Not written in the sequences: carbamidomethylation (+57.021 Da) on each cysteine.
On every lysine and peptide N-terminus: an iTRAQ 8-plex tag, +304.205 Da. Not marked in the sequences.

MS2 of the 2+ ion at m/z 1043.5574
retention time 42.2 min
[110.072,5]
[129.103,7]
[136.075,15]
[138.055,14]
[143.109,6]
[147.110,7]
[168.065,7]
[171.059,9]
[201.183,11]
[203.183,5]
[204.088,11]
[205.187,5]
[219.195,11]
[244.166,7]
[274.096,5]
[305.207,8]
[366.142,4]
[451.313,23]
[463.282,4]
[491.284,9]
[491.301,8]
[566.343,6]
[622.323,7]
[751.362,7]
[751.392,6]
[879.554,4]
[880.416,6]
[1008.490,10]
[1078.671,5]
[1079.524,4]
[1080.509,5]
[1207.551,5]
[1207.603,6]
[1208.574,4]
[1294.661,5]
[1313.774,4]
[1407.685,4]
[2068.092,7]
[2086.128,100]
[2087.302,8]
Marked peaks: y1 +K at 451.313, y2 +D at 566.343, y5 +SLI at 879.554, b1 +W at 491.284, b2 +M at 622.323, b3 +E at 751.362, b4 +E at 880.416, b5 +Q at 1008.490, b6 +A at 1079.524, b7 +Q at 1207.551, b9 +SL at 1407.685
Shortlist: {"WMEEQAQSLIDK": "confident, 99%"}
Mods: only the fixed ones
Theoretical neutral mass: 2085.1026 Da
Precursor mass error: -1.1 ppm
Explained intensity: 22%
Backbone bonds with an ion: 10 of 11
From protein: U1 small nuclear ribonucleoprotein C (SNRPC, A0ABI8A5Y9)
Location: 62-73
Species: Felis catus
Observed mass: 2085.100 Da

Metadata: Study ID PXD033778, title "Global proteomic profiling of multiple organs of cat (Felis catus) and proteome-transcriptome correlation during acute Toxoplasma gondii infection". Origin (species): Felis catus. The protein sample was treated with trypsin for digestion. Recorded on TripleTOF 5600.